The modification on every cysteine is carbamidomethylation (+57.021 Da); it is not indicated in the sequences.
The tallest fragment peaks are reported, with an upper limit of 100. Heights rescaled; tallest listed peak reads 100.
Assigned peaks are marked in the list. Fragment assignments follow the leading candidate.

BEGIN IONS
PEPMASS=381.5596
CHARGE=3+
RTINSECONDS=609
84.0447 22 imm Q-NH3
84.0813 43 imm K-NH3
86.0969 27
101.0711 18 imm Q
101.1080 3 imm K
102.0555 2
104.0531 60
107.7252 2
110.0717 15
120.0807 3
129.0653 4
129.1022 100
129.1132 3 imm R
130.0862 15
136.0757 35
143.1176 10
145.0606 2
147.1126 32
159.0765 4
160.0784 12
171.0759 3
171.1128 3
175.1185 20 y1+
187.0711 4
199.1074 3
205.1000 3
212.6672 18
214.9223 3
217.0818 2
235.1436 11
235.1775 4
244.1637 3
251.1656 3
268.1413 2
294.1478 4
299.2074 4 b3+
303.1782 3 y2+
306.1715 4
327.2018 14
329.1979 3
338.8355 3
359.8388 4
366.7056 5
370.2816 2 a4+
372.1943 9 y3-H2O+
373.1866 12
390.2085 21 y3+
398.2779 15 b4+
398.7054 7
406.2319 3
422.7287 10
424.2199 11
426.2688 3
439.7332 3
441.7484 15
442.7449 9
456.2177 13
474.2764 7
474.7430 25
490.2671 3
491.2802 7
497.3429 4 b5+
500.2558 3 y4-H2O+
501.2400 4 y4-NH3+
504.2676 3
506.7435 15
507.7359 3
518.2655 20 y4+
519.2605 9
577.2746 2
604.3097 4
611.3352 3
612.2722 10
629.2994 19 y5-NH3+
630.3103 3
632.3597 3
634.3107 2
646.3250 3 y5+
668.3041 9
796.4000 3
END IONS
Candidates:
* VKAVVQQSQR - 99%
Modified residues: none
Formula: C48H87N17O15
Precursor error: +0.2 ppm
Explained intensity: 26%
Backbone bonds with an ion: 7 of 9
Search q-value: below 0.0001
Observed mass: 1141.657 Da
Stretches of unproven order: V1-A3

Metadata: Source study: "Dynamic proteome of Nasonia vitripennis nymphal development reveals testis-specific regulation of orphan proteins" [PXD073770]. The sample originates from Nasonia vitripennis. The digest was prepared with trypsin. Acquired on Q Exactive HF.